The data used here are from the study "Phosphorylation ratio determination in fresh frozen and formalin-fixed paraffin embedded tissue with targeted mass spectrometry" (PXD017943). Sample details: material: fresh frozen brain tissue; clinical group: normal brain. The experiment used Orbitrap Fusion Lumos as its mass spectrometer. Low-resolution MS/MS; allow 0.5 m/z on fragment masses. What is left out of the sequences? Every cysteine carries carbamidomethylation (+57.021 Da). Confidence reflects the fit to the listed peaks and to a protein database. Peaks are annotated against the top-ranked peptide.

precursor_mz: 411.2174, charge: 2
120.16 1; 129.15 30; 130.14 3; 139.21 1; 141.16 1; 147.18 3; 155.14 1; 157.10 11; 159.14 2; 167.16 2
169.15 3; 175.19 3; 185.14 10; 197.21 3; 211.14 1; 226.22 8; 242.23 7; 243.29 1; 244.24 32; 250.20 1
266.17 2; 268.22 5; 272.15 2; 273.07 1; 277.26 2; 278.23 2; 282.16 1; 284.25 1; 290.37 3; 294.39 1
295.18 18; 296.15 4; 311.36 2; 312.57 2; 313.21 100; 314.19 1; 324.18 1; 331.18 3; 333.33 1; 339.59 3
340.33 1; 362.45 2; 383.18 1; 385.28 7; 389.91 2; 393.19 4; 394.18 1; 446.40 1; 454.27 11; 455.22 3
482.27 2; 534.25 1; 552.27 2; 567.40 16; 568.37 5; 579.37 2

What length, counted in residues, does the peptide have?
Residue count: 7.

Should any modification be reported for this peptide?
Yes, it is modified: phosphorylation on S4.

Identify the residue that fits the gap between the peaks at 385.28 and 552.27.
It works out to 166.99, which fits serine (S) with phosphorylation (residue mass 167.00).

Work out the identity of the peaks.
175.19 = y1, 385.28 = y3, 552.27 = y4, 157.10 = b2, 454.27 = y4-H3PO4, 567.40 = y5-H3PO4, 129.15 = a2, 242.23 = a3, 455.22 = y4-H3PO4+i, 568.37 = y5-H3PO4+i

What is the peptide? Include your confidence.
GVIS[Phospho]IPR (confidence 90%)

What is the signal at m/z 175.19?
That's y1 at m/z 175.19, in other words the last residue (R), charge 1+.